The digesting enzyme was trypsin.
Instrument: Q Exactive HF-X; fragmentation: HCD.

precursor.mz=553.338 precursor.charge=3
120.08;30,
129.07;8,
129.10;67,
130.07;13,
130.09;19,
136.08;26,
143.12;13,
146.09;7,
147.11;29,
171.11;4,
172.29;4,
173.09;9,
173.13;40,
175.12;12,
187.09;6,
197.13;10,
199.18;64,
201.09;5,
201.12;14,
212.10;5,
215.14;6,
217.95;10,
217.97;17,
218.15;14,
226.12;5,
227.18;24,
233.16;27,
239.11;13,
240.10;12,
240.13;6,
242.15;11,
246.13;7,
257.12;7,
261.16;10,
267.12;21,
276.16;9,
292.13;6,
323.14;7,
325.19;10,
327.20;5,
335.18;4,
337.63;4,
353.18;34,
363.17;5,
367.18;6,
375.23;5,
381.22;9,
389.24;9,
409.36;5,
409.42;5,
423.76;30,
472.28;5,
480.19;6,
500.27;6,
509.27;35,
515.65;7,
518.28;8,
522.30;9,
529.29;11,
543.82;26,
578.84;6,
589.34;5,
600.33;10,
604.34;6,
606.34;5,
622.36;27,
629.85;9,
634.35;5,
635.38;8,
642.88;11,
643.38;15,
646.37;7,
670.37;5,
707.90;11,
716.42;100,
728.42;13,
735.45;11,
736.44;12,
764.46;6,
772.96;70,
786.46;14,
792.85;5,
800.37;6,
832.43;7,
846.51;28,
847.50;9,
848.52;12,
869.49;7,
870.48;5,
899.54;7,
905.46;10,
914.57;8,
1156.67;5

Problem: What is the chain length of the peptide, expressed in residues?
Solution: 13 residues in total.

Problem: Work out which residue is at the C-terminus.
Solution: Lysine [K].

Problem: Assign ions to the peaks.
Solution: 120.08: immonium F, 129.10: y1-H2O, 130.07: y2-NH3++, 130.09: y1-NH3, 147.11: y1, 199.18: a2, 227.18: b2, 276.16: y2, 389.24: y3, 500.27: y4-H2O, 518.28: y4, 635.38: b10++, 642.88: y10++, 646.37: y5, 707.90: y11-NH3++, 716.42: y11++, 764.46: y12-NH3++, 772.96: y12++, 870.48: y7-NH3, 899.54: b7

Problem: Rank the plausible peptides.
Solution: ILFLRQQIKELEK
P(correct): 0.99

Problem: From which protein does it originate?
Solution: WW domain-containing adapter protein with coiled-coil (Wac, Q924H7), residues 625 to 637.